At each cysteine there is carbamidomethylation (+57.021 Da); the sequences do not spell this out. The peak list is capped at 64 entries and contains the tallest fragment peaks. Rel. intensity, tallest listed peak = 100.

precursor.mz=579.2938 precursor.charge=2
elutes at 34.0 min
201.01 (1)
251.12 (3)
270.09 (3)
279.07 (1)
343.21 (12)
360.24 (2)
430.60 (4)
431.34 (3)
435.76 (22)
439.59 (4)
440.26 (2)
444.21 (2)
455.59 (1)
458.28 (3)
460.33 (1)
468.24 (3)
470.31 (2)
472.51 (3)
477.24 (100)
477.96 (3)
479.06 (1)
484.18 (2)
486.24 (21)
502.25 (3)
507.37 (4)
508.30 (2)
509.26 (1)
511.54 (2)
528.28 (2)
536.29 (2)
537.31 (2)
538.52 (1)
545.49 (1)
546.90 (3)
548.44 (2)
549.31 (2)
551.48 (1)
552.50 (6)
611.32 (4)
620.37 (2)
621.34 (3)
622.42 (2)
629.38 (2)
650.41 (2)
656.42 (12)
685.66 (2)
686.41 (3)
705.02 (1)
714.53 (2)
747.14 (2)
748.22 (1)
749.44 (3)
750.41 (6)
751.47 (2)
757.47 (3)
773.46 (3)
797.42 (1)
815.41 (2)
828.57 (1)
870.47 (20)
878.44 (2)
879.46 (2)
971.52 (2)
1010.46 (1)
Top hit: VSTPSLDDPAR (99%)
Precursor mass error: +0.5 ppm | Share of listed intensity explained: 60% | Bond coverage: 6 of 10 | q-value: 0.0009 | From protein: Phospholipid phosphatase-related protein type 3 (Plppr3, Q7TPB0) | Location: 378-388 | Protein's organism: Mus musculus | Precursor neutral mass: 1156.573 Da
Fragment annotation:
m/z 343.21: y3
m/z 458.28: y4
m/z 686.41: y6
m/z 773.46: y7
m/z 870.47: y8
m/z 435.76: y8++
m/z 971.52: y9
m/z 486.24: y9++
m/z 440.26: y4-H2O
m/z 477.24: y9-H2O++
m/z 270.09: b3-H2O

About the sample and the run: The study covers Mus musculus and Rattus norvegicus. Experimental condition: material: brain membrane fraction; treatment: affinity purification with anti-NRX1-3; method: Orbitrap Elite, CID top10. Proteins were proteolysed with trypsin. The fragments were produced by CID. MS2 resolution: low (0.5 m/z tolerance).